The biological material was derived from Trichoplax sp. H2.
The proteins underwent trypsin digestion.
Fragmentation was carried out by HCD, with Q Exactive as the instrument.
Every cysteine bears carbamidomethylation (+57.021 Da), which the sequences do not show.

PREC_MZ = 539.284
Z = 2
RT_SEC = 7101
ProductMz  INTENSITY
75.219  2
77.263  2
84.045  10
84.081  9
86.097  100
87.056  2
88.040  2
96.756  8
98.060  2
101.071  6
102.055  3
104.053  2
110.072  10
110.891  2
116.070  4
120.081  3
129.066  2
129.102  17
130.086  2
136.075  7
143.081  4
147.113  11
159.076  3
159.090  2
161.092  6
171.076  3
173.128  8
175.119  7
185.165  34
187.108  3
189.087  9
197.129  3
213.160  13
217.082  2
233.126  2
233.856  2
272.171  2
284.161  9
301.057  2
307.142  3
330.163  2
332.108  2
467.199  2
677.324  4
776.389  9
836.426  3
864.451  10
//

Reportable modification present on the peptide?
No modification to report.

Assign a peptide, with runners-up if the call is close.
STIVEQLCK
Conf.: 99%

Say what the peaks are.
84.05 → immonium E-H2O
84.08 → immonium K-NH3
86.10 → immonium L/I
101.07 → immonium Q
102.06 → immonium E
129.10 → y1-H2O+
130.09 → y1-NH3+
147.11 → y1+
161.09 → a2+
171.08 → b2-H2O+
185.17 → internal IV-CO
189.09 → b2+
213.16 → internal IV
284.16 → b3-H2O+
307.14 → y2+
330.16 → y5-H2O++
677.32 → y5+
776.39 → y6+